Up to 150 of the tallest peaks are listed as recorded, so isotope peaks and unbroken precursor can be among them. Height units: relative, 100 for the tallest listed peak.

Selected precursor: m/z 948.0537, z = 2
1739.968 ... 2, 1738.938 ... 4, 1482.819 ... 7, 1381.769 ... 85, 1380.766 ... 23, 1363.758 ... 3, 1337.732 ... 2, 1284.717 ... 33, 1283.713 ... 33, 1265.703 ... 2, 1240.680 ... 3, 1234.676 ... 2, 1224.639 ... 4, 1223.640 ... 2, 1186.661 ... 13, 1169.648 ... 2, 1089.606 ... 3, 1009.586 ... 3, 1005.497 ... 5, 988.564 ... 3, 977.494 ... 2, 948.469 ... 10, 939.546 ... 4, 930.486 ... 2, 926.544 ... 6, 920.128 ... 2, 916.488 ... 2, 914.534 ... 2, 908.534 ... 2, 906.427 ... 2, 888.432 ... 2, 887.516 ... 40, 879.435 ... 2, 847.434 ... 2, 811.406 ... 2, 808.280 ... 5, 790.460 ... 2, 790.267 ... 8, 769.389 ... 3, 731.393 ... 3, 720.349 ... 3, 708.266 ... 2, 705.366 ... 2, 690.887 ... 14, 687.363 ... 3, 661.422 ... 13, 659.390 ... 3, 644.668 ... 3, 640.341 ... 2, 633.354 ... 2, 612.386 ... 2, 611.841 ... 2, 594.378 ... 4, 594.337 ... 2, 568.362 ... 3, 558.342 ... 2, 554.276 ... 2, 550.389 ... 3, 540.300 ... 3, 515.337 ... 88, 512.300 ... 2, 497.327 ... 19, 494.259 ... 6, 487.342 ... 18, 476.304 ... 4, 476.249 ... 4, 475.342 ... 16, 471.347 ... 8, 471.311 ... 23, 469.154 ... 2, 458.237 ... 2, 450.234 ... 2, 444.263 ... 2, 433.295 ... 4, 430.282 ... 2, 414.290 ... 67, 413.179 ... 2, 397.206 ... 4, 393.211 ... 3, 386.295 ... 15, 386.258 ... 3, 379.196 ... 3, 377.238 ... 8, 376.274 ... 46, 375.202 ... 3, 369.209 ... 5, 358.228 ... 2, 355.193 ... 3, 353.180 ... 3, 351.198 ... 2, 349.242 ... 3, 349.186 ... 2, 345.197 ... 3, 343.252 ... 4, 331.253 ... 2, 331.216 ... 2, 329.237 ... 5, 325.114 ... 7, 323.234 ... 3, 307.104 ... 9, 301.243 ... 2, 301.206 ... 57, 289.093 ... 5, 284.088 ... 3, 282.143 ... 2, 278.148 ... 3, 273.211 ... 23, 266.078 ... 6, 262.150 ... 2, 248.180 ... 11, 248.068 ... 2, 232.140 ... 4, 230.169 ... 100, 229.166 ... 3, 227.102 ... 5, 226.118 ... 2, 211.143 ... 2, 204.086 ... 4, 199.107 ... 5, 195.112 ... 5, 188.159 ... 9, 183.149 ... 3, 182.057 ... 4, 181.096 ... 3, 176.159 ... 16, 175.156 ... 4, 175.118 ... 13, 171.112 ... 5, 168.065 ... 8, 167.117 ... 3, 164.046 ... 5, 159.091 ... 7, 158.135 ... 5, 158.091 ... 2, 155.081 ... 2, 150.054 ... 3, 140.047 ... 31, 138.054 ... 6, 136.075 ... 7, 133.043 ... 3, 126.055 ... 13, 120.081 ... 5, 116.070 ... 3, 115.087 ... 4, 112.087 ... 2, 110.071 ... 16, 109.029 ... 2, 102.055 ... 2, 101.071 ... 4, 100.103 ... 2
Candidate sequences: {"[+229.1629]-ALTPPPTTPEWVK[+229.1629]": "secure, 99%"}
Formula: C84[13C]8H145N17[15N]2O23
Error: -2.2 ppm
Explained intensity: 55%
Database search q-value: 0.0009
Cleavage: one end was not made by the enzyme
Marked peaks:
* 102.06 = imm(E)
* 159.09 = imm(W)
* 167.12 = internal-PP-CO
* 171.11 = internal-TP-CO
* 181.10 = internal-TP-H2O
* 195.11 = internal-PP
* 199.11 = internal-TP
* 227.10 = internal-PE
* 230.17 = intact tag
* 273.21 = a1+
* 301.21 = b1+
* 376.27 = y1+
* 386.30 = a2+
* 393.21 = internal-TPPP
* 397.21 = internal-PPTT
* 413.18 = internal-PEW
* 414.29 = b2+
* 475.34 = y2+
* 487.34 = a3+
* 494.26 = internal-PPPTT
* 497.33 = b3-H2O+
* 515.34 = b3+
* 594.38 = b4-H2O+
* 612.39 = b4+
* 633.35 = y9-H2O++
* 661.42 = y3+
* 690.89 = y10++
* 790.46 = y4+
* 887.52 = y5+
* 939.55 = prec-NH3++
* 988.56 = y6+
* 1089.61 = y7+
* 1186.66 = y8+
* 1234.68 = b10+
* 1265.70 = y9-H2O+
* 1283.71 = y9+
* 1284.72 = y9+ 13C
* 1380.77 = y10+

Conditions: The sample originates from Nematostella vectensis. The sample: material: decellularized mesoglea (extracellular matrix). The protein sample was treated with trypsin for digestion. Measured on Q Exactive.